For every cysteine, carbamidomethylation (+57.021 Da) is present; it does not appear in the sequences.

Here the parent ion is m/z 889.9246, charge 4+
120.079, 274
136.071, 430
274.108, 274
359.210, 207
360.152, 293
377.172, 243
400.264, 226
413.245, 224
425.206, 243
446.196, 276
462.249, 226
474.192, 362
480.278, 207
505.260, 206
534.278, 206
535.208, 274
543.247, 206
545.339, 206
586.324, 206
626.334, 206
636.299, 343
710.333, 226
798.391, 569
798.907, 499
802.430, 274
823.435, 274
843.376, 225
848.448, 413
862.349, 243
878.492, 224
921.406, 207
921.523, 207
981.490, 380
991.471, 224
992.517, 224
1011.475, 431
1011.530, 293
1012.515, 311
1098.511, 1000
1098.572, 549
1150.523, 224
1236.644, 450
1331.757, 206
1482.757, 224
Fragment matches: y9 1098.51; b14(2+) 798.39; y8 1011.48; b4 474.19; b3 360.15; a4 446.20; F immonium 120.08; y6 823.44; y4 545.34
Candidate sequences:
#1 DPFNPFELTNHAVLLVGYGTDSASGMDYWIVK (confidence 60%)

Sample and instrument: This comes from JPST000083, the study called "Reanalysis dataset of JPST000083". The sample was taken from Homo sapiens. Sample conditions: strain: 414C2 induced pluripotent stem cell line; material: cells. The proteins underwent trypsin digestion. The mass spectrometer was TripleTOF 5600.